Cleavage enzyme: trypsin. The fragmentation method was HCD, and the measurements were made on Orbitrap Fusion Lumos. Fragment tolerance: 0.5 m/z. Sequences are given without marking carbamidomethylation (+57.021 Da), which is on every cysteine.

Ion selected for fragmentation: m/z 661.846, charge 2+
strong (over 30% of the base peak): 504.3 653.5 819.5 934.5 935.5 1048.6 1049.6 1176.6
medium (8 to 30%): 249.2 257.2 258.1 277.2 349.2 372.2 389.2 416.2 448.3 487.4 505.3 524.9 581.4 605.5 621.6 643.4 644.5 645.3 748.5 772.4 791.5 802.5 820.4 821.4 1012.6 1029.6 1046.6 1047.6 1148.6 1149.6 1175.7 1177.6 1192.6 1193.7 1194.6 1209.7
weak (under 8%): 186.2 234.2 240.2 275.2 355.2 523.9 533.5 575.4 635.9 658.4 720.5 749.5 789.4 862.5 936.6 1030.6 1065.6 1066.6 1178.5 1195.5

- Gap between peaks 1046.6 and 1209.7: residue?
  Between the peaks lies a gap of 163.1, matching tyrosine (Y), for which the residue mass is 163.1.

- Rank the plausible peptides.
  IYARPFADNQK - 99%

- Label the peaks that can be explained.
  249.2 a2+
257.2 y2-H2O+
258.1 y2-NH3+
275.2 y2+
277.2 b2+
372.2 y3-NH3+
389.2 y3+
487.4 b4-NH3+
504.3 y4+ or b4+
523.9 y9++
524.9 b9++
575.4 y5+
605.5 y10++
720.5 a6+
748.5 b6+
749.5 b6+ 13C
791.5 a7+
802.5 b7-NH3+
819.5 y7+
820.4 y7+ 13C
934.5 b8+
935.5 b8+ 13C
1029.6 y9-NH3+
1046.6 y9+
1047.6 y9+ 13C
1048.6 b9+
1049.6 b9+ 13C
1148.6 a10+
1176.6 b10+
1177.6 b10+ 13C
1192.6 y10-NH3+
1193.7 y10-NH3+ 13C
1209.7 y10+